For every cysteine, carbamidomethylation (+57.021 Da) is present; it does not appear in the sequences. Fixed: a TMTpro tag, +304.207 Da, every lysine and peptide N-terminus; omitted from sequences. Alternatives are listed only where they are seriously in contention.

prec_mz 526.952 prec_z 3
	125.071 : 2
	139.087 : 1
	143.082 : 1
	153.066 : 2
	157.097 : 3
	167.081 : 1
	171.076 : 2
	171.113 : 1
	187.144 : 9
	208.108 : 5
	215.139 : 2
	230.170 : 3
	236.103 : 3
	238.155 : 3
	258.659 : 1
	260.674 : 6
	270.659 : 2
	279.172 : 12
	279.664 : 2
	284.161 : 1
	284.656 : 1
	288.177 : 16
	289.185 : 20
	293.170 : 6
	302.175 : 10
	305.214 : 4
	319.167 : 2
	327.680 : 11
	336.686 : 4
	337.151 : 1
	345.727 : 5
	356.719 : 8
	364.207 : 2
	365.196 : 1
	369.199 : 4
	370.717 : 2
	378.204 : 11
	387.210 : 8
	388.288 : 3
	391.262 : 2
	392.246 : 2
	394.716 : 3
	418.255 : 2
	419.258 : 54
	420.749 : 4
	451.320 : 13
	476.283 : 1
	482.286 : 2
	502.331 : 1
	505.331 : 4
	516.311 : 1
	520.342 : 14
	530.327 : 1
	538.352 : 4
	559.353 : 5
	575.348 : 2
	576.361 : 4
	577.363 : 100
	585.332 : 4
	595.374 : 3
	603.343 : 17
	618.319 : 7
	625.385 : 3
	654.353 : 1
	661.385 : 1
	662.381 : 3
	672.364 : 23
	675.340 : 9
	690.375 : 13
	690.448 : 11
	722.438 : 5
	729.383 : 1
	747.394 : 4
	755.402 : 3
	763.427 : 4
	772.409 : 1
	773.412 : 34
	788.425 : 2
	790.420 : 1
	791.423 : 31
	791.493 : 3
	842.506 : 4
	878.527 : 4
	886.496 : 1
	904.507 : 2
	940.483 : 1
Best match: NPSSTLGS(+79.97)K (0.99)
Modified residues: phosphorylation on S8; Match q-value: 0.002; Protein: DCN1-like protein 3 (DCUN1D3, Q8IWE4); Observed mass: 1577.834 Da
Interpreted peaks: 451.320 = y1 +K, 618.319 = y2 +S(+79.97), 675.340 = y3 +G, 788.425 = y4 +L, 394.716 = y4++, 419.258 = b1 +N, 516.311 = b2 +P, 603.343 = b3 +S, 690.375 = b4 +S, 791.423 = b5 +T, 904.507 = b6 +L, 520.342 = y2-H3PO4, 260.674 = y2-H3PO4++, 577.363 = y3-H3PO4, 289.185 = y3-H3PO4++, 690.448 = y4-H3PO4, 345.727 = y4-H3PO4++, 791.493 = y5-H3PO4, 878.527 = y6-H3PO4, 585.332 = b3-H2O, 672.364 = b4-H2O, 773.412 = b5-H2O, 886.496 = b6-H2O, 391.262 = a1, 575.348 = a3, 662.381 = a4, 763.427 = a5, 171.113 = int. LG, 187.144 = int. TL-CO, 215.139 = int. TL, 305.214 = cleaved tag

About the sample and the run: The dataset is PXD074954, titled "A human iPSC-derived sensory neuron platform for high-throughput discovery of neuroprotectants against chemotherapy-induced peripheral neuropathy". Organism of origin: Homo sapiens. Sample details: run type: fraction series; extract: Fe-NTA phosphopeptide enrichment; fraction: 13. The peptides result from digestion with trypsin. MS2 spectra: HCD, acquired on Orbitrap Ascend.